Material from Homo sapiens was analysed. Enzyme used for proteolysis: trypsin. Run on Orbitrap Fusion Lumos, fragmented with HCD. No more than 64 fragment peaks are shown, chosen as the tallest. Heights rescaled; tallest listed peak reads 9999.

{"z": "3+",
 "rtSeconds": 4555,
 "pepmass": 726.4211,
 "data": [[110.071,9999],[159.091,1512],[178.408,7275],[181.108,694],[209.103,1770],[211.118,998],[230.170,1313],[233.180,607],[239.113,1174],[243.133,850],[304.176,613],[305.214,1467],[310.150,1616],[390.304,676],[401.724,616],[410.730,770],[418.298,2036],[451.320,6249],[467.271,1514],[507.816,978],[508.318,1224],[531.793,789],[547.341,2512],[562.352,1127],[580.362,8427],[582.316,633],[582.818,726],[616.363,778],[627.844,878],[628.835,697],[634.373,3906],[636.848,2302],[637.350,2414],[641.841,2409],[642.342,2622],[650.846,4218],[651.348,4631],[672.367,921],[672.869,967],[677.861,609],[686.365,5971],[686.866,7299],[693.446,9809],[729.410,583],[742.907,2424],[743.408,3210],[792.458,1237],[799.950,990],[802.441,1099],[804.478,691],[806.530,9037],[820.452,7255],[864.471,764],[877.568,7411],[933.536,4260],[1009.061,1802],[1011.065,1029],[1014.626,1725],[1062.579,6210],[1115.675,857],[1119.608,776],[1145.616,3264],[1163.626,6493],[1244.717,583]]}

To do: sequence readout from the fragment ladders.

The neutral mass calculated from the precursor m/z 726.4211 and charge 3+ is 2176.241 Da.

In the y series, reading runs from the C-terminus and begins at water plus a proton (19.018):
y1 451.320: +432.302 = K(+304.21)
y2 580.362: +129.042 = E
y3 693.446: +113.084 = L/I
y4 806.530: +113.084 = L/I
y5 877.568: +71.038 = A
y6 1014.626: +137.058 = H
y7 1115.675: +101.049 = T
y8 1244.717: +129.042 = E
From the final y ion to the full peptide (MH+): 932.53 = a gap, left open

b series, N-terminal end first, starting from the mass of a proton (1.007):
b1 418.298: +417.291 = L/I with the terminal +304.21
b2 547.341: +129.043 = E
b3 634.373: +87.032 = S
b4 820.452: +186.079 = W
b5 933.536: +113.084 = L/I
b6 1062.579: +129.043 = E
b7 1163.626: +101.047 = T

Result: [TMTpro]-IESWLETHALLEK[TMTpro], 2176.239 Da (calculated). Note that the steps do not separate L from I.

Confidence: near certain, 99%
Annotated peaks:
| m/z | ion |
|---|---|
| 110.071 | H immonium |
| 159.091 | W immonium |
| 181.108 | int. HA-CO |
| 209.103 | int. HA |
| 211.118 | int. TH-CO |
| 239.113 | int. TH |
| 243.133 | int. LE |
| 305.214 | tag ion |
| 310.150 | int. THA |
| 390.304 | a1+ |
| 418.298 | b1+ |
| 451.320 | y1+ |
| 507.816 | y6++ |
| 508.318 | y6++ M+1 |
| 547.341 | b2+ |
| 562.352 | y2-H2O+ |
| 580.362 | y2+ |
| 616.363 | b3-H2O+ |
| 634.373 | b3+ |
| 641.841 | b8-H2O++ |
| 642.342 | b8-H2O++ M+1 |
| 650.846 | b8++ |
| 651.348 | b8++ M+1 |
| 686.365 | b9++ |
| 686.866 | b9++ M+1 |
| 693.446 | y3+ |
| 742.907 | b10++ |
| 743.408 | b10++ M+1 |
| 792.458 | a4+ |
| 802.441 | b4-H2O+ |
| 806.530 | y4+ |
| 820.452 | b4+ |
| 877.568 | y5+ |
| 933.536 | b5+ |
| 1014.626 | y6+ |
| 1062.579 | b6+ |
| 1115.675 | y7+ |
| 1145.616 | b7-H2O+ |
| 1163.626 | b7+ |
| 1244.717 | y8+ |